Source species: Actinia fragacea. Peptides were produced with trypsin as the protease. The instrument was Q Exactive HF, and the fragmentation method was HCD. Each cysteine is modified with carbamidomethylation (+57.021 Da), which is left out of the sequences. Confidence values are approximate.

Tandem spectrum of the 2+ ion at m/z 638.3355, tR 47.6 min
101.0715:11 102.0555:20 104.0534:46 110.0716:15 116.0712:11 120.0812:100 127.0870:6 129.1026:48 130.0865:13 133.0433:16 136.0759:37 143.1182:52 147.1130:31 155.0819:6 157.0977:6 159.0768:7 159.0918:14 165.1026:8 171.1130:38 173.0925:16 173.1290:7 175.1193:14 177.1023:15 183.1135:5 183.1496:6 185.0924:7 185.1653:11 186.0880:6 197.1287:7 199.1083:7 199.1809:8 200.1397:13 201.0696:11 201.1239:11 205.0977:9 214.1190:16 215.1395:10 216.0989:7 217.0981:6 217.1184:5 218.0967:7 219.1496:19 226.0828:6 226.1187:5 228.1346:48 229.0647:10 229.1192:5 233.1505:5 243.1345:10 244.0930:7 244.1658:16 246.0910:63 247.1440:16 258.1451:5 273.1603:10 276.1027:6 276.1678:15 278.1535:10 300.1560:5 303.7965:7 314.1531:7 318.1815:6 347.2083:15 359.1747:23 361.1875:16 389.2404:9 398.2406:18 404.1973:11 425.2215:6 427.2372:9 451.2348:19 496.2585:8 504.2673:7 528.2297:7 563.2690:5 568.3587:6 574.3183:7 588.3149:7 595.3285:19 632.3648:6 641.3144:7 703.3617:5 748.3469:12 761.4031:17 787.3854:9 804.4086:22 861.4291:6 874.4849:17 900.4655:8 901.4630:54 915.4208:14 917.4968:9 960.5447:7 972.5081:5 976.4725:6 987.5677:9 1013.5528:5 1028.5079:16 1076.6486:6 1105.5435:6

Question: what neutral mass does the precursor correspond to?
1274.656 Da, obtained as 2 × (m/z − 1.00728).

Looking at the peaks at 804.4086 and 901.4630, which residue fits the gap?
That is a gap of 97.0544, so it matches proline (P) (residue mass 97.0528).

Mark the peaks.
147.11 [y1 +K]; 574.32 [y5]; 703.36 [y6 +E]; 804.41 [y7 +T]; 901.46 [y8 +P]; 451.23 [y8^2]; 1105.54 [y10 +GF]; 171.11 [b2 +GL]; 228.13 [b3 +G]; 129.10 [y1-H2O]; 130.09 [y1-NH3]; 787.39 [y7-NH3]; 143.12 [a2]; 200.14 [a3]; 318.18 [internal LGF]; 528.23 [internal PTEAE]; 641.31 [internal PTEAEL]; 102.06 [immonium E]; 120.08 [immonium F]

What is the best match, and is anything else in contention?
GLGFPTEAELNK
Confidence in the match: 99%